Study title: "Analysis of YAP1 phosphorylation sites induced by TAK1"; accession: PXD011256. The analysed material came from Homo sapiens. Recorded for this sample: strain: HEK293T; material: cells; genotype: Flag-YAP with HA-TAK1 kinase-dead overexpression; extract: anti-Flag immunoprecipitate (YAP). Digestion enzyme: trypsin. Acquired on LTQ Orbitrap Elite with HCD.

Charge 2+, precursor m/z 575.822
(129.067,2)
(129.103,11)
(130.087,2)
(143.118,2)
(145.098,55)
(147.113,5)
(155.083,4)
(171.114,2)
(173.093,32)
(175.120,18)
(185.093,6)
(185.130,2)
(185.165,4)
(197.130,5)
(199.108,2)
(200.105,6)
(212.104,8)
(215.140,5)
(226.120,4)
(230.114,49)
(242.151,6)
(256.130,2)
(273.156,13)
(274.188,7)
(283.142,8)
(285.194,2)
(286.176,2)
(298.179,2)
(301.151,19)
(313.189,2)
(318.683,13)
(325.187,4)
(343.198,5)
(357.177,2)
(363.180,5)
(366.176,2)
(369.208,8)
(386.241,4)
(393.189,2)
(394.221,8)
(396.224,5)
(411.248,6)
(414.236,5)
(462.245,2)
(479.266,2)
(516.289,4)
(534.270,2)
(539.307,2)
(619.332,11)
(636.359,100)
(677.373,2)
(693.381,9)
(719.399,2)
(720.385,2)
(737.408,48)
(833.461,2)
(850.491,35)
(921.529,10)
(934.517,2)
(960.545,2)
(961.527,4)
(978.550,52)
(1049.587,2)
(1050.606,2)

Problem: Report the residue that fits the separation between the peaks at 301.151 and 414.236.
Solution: The gap comes to 113.085. The residue that fits is leucine or isoleucine (L/I), residue mass 113.084.

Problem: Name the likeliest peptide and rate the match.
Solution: TAGALTPQHVR - 99%

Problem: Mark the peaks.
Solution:
636.359: y5
145.098: a2
978.550: y9
230.114: b3
737.408: y6
850.491: y7
173.093: b2
301.151: b4
175.120: y1
318.683: y5 2+
273.156: a4
619.332: y5-NH3
921.529: y8
369.208: y6 2+
394.221: y3-NH3
212.104: b3-H2O
283.142: b4-H2O
274.188: y2
242.151: internal GAL
200.105: internal AGA
411.248: y3
414.236: b5
396.224: b5-H2O
363.180: internal PQH
215.140: internal LT
197.130: internal LT-H2O
343.198: internal GALT
155.083: b2-H2O
961.527: y9-NH3
386.241: a5
226.120: internal PQ
516.289: y10-H2O 2+
199.108: internal TP
720.385: y6-NH3
286.176: internal ALT
1049.587: y10
185.130: internal AL
129.067: internal AG
539.307: y4
171.114: internal TP-CO
833.461: y7-NH3
313.189: internal AGAL
719.399: y6-H2O
462.245: internal PQHV
960.545: y9-H2O

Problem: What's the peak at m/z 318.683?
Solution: Identity of m/z 318.683: y5 2+ - the last 5 residues (PQHVR), charge 2+.